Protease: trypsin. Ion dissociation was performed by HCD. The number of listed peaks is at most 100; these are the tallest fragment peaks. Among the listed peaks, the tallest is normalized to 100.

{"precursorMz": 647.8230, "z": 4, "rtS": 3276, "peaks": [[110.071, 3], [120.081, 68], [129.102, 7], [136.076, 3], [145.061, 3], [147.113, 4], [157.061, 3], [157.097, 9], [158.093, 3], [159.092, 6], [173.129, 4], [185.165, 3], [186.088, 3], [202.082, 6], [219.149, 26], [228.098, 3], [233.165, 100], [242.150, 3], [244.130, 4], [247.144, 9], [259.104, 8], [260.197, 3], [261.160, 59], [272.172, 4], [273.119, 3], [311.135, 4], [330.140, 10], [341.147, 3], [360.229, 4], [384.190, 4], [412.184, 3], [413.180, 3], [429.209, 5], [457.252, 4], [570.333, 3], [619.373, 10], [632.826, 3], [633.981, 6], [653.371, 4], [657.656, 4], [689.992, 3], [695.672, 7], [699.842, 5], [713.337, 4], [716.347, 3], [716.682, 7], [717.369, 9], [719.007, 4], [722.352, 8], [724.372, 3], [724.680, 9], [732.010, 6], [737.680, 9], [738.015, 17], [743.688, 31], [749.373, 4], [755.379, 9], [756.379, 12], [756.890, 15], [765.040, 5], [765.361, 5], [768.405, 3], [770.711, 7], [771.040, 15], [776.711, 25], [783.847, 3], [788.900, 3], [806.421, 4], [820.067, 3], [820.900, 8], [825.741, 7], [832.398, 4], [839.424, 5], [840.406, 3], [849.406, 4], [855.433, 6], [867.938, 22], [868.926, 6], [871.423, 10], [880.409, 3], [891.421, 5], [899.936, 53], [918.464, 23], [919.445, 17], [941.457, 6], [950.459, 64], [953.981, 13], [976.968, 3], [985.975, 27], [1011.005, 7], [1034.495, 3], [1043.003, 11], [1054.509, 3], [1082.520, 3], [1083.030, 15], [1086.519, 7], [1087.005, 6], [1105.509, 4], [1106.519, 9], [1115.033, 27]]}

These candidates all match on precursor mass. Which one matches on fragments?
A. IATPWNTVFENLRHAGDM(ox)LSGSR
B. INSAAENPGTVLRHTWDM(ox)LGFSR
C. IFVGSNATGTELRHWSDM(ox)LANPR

Answer: C
Matched b and y ions stand at 1 for A, 3 for B and 26 for C.

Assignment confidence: almost certain
Fragment matches: 272.17 y2 | 457.25 y4 | 570.33 y5 | 717.37 y6 | 832.40 y7 | 919.45 y8 | 1105.51 y9 | 699.84 y11++ | 756.38 y12++ | 820.90 y13++ | 871.42 y14++ | 899.94 y15++ | 950.46 y16++ | 633.98 y16+++ | 985.98 y17++ | 657.66 y17+++ | 1043.00 y18++ | 695.67 y18+++ | 1086.52 y19++ | 724.68 y19+++ | 1115.03 y20++ | 743.69 y20+++ | 776.71 y21+++ | 825.74 y22+++ | 261.16 b2 | 360.23 b3 | 158.09 y1-NH3 | 653.37 y6-CH4SO | 768.41 y7-CH4SO | 855.43 y8-CH4SO | 788.90 y13-CH4SO++ | 839.42 y14-CH4SO++ | 867.94 y15-CH4SO++ | 891.42 y15-NH3++ | 918.46 y16-CH4SO++ | 941.46 y16-H2O++ | 953.98 y17-CH4SO++ | 976.97 y17-H2O++ | 1011.01 y18-CH4SO++ | 1034.50 y18-NH3++ | 1083.03 y20-CH4SO++ | 1106.52 y20-NH3++ | 233.17 a2 | 129.10 int. VG-CO | 145.06 int. GS | 157.10 int. VG | 186.09 int. NA | 202.08 int. SN | 219.15 int. FV-CO | 244.13 int. VGS | 247.14 int. FV | 259.10 int. GSN | 273.12 int. SNA | 330.14 int. GSNA | 110.07 imm. H | 120.08 imm. F | 159.09 imm. W